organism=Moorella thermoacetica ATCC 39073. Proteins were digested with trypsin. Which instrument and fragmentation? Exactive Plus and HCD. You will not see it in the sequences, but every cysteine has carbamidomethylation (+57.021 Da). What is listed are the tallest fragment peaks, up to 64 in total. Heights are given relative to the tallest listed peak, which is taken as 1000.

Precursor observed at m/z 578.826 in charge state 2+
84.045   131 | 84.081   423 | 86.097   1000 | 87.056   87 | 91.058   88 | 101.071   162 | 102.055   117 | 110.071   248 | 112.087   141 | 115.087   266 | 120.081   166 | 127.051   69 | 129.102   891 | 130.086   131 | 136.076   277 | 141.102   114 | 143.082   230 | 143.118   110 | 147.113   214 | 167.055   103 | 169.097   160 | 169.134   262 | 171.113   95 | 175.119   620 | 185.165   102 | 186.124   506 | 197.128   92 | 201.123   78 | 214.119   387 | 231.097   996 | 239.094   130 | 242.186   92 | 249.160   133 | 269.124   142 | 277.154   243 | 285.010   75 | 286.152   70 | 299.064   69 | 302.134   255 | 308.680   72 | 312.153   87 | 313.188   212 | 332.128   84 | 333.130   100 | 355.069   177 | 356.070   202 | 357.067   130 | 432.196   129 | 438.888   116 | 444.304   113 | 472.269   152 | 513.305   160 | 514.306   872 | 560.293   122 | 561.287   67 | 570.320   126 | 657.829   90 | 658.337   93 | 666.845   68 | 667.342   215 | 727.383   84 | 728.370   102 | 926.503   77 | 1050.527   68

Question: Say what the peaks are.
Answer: 175.119 y1 +R | 444.304 y3 +LR | 308.680 y5²⁺ +GD | 472.269 y8²⁺ +VVE | 214.119 b2 +NV | 313.188 b3 +V | 727.383 y6-H2O | 728.370 y6-NH3 | 926.503 y8-NH3 | 87.056 a1 | 186.124 a2 | 84.045 imm E-H2O | 86.097 imm L/I | 102.055 imm E | 112.087 imm R-NH3

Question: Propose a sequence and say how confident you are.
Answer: NVVVEGDLRR (confident)

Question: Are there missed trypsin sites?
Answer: Cleavage did not occur after R9; the total is 1.

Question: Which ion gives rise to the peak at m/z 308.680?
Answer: The ion y5²⁺ gives the peak at m/z 308.680; it corresponds to the last 5 residues (GDLRR), charge 2+.

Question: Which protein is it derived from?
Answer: Small ribosomal subunit protein uS13 (rpsM, Q2RFS3), residues 63 to 72; it is shared, with other genes numbering 1.